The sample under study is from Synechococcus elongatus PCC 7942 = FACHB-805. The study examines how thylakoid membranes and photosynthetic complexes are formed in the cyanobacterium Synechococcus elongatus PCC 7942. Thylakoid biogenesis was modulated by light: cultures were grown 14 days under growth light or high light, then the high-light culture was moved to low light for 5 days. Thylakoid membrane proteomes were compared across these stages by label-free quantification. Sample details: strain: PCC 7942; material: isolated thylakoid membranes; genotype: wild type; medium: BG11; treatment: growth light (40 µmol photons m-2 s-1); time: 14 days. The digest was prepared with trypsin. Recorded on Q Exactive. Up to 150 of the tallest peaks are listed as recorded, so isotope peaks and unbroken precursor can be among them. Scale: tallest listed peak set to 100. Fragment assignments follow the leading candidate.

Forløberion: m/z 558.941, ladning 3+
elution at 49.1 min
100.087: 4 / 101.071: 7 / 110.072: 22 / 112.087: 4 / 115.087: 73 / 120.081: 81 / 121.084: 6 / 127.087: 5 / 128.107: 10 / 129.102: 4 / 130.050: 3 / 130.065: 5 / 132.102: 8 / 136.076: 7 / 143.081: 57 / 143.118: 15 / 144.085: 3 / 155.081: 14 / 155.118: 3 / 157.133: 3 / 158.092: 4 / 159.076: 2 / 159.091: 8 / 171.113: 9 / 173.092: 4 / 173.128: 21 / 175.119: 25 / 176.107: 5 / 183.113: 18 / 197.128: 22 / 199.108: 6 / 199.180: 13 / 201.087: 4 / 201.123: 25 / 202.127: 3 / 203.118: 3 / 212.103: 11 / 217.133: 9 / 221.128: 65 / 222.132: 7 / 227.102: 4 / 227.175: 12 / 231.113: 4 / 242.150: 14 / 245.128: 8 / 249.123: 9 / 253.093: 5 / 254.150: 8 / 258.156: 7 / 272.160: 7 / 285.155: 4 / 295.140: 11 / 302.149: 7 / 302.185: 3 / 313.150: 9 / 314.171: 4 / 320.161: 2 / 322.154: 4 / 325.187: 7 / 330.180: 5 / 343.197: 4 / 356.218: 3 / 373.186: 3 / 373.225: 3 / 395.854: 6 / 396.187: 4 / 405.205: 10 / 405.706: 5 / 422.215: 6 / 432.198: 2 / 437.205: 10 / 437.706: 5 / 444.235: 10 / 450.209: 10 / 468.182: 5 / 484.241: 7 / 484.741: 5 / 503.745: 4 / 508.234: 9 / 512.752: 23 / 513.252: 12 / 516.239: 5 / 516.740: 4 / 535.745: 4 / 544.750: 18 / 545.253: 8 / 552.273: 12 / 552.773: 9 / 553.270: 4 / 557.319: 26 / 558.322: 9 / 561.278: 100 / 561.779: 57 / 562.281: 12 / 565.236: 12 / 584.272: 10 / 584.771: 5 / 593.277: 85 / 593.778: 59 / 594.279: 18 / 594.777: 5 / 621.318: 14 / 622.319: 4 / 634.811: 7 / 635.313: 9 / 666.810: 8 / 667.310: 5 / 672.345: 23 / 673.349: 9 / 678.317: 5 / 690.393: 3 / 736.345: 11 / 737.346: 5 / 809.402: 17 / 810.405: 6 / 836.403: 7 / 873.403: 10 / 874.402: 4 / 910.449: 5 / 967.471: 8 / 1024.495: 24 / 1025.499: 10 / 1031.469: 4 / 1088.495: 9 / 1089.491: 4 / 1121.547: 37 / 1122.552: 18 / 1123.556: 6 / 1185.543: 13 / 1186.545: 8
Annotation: 175.12 y1 +R; 322.15 y2 +M(+15.99); 508.23 y3 +W; 621.32 y4 +L; 736.35 y5 +D; 873.40 y6 +H; 437.21 y6++; 1031.47 y8 +GT; 516.24 y8++; 1088.50 y9 +G; 544.75 y9++; 1185.54 y10 +P; 593.28 y10++; 666.81 y11++ +F; 143.08 b2 +AA; 242.15 b3 +V; 343.20 b4 +T; 158.09 y1-NH3; 258.16 y2-CH4SO; 444.24 y3-CH4SO; 557.32 y4-CH4SO; 672.35 y5-CH4SO; 809.40 y6-CH4SO; 405.21 y6-CH4SO++; 910.45 y7-CH4SO; 967.47 y8-CH4SO; 484.24 y8-CH4SO++; 1024.50 y9-CH4SO; 512.75 y9-CH4SO++; 535.75 y9-H2O++; 1121.55 y10-CH4SO; 561.28 y10-CH4SO++; 584.27 y10-H2O++; 634.81 y11-CH4SO++; 325.19 b4-H2O; 115.09 a2; 212.10 int(PGG); 254.15 int(AVT-H2O); 272.16 int(AVT); 302.15 int(FPG); 313.15 int(PGGT); 450.21 int(PGGTH); 565.24 int(PGGTHD); 110.07 imm(H); 112.09 imm(R-NH3); 120.08 imm(F); 159.09 imm(W); 121.08 imm(F) iso1; 144.09 b2 iso1; 405.71 y6-CH4SO++ iso1; 437.71 y6++ iso1; 484.74 y8-CH4SO++ iso1; 513.25 y9-CH4SO++ iso1; 516.74 y8++ iso1; 545.25 y9++ iso1; 558.32 y4-CH4SO iso1; 561.78 y10-CH4SO++ iso1; 562.28 y10-CH4SO++ iso2; 584.77 y10-H2O++ iso1; 593.78 y10++ iso1; 594.28 y10++ iso2; 594.78 y10++ iso3; 622.32 y4 iso1; 635.31 y11-CH4SO++ iso1; 667.31 y11++ iso1; 673.35 y5-CH4SO iso1; 737.35 y5 iso1; 810.41 y6-CH4SO iso1; 874.40 y6 iso1; 1025.50 y9-CH4SO iso1; 1089.49 y9 iso1; 1122.55 y10-CH4SO iso1; 1123.56 y10-CH4SO iso2; 1186.55 y10 iso1
Possible peptides:
1. AAVTFPGGTHDLWM(+15.99)R (prob. 99%)
PTMs: oxidation on M14 | Molecular formula: C75H111N21O21S | Matched intensity: 72% | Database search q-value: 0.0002 | Stretches of unproven order: G8-T9